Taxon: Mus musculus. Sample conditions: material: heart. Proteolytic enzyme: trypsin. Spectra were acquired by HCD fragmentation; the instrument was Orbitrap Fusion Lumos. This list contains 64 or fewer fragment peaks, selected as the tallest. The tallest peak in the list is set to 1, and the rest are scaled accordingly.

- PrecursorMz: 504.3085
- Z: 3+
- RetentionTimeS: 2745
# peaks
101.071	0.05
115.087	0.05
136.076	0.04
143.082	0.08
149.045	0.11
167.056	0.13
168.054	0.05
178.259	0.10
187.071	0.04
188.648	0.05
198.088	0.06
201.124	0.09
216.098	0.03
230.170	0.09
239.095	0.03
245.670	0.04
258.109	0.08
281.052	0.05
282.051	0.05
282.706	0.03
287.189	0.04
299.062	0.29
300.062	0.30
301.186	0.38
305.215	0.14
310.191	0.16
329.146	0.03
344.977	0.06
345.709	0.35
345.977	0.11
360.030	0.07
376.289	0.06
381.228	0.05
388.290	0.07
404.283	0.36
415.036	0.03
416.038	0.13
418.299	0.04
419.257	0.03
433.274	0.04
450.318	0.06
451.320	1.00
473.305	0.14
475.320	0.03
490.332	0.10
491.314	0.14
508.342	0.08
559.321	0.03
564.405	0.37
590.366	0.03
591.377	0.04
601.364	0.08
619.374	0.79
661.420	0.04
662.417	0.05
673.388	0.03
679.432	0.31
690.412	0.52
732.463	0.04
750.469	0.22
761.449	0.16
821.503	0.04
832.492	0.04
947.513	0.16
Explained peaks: 451.32 -> y1 +K[TMTpro], 564.41 -> y2 +L, 282.71 -> y2^2+, 679.43 -> y3 +D, 750.47 -> y4 +A, 821.50 -> y5 +A, 404.28 -> b1 +[TMTpro]-V, 491.31 -> b2 +S, 619.37 -> b3 +Q, 690.41 -> b4 +A, 761.45 -> b5 +A, 832.49 -> b6 +A, 947.51 -> b7 +D, 661.42 -> y3-18, 732.46 -> y4-18, 473.31 -> b2-18, 601.36 -> b3-18, 673.39 -> b4-17, 376.29 -> a1, 591.38 -> a3, 662.42 -> a4, 115.09 -> AA-28 internal, 143.08 -> AA internal, 187.07 -> AD internal, 198.09 -> SQ-18 internal, 216.10 -> SQ internal, 258.11 -> AAD internal, 329.15 -> AAAD internal, 101.07 -> Q immonium, 305.22 -> intact tag
Best match: [TMTpro]-VSQAAADLK[TMTpro] (confidence 99%)
PTMs: a TMTpro tag on the N-terminus and a TMTpro tag on K9 | Explained intensity: 61% | Protein match: Guanine nucleotide-binding protein G(I)/G(S)/G(O) subunit gamma-5 (Gng5, Q80SZ7) | Measured neutral mass: 1509.904 Da | Residues whose order the peaks leave open: none